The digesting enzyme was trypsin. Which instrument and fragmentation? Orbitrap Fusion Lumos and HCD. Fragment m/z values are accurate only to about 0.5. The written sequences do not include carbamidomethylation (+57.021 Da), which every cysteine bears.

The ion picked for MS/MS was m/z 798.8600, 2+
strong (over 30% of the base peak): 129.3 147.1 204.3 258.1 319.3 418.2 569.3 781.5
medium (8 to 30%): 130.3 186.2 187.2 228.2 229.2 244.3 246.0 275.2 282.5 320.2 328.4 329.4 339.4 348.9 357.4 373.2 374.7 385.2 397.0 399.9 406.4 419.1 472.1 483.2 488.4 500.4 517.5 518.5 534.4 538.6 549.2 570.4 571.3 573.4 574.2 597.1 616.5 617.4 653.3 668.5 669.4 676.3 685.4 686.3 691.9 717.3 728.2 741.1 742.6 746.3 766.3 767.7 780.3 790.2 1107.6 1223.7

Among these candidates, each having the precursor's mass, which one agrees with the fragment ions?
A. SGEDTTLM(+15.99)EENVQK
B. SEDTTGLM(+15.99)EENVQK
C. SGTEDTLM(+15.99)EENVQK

C, i.e. SGTEDTLM(+15.99)EENVQK. Matching the b and y ions to the spectrum gives 8 for A, 8 for B and 10 for C.

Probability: 99%
Annotated peaks: 129.3 y1-H2O+ or y2-H2O++, 147.1 y1+, 258.1 y2-NH3+, 275.2 y2+, 246.0 b3+, 746.3 y6+, 488.4 y4+, 676.3 y11++ or a7+, 472.1 b5-H2O+, 1107.6 y9+